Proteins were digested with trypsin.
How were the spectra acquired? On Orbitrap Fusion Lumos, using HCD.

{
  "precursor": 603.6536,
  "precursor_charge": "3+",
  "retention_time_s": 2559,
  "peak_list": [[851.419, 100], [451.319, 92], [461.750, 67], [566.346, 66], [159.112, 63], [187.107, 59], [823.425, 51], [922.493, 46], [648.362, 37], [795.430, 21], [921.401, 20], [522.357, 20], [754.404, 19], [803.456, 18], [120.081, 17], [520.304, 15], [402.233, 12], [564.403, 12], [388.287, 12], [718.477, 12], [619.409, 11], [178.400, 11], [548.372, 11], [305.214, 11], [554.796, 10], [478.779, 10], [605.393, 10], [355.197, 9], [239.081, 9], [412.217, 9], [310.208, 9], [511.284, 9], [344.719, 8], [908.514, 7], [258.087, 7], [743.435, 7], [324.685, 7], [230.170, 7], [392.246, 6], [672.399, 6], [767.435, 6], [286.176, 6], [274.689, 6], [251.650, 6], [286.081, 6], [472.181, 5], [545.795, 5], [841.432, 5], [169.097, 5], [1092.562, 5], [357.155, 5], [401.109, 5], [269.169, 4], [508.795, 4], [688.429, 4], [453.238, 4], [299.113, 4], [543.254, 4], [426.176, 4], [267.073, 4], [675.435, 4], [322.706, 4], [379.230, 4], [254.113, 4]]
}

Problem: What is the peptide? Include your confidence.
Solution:
- [TMTpro]-SQQFLDS[Phospho]PAK[TMTpro], confident, 99%

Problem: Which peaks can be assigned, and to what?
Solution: y1 451.319; y2 522.357; y3 619.409; y3++ 310.208; b1 392.246; b2 520.304; b3 648.362; b4 795.430; b5 908.514; y4-H3PO4 688.429; y4-H3PO4++ 344.719; y5-H3PO4 803.456; y5-H3PO4++ 402.233; b7-H3PO4 1092.562; a4 767.435; immonium F 120.081; tag ion 305.214

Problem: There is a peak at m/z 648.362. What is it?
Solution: It is b3 at m/z 648.362: the first 3 residues (SQQ), charge 1+.

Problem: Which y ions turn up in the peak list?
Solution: y1, y2 and y3.

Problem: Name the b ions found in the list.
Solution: b1, b2, b3, b4 and b5.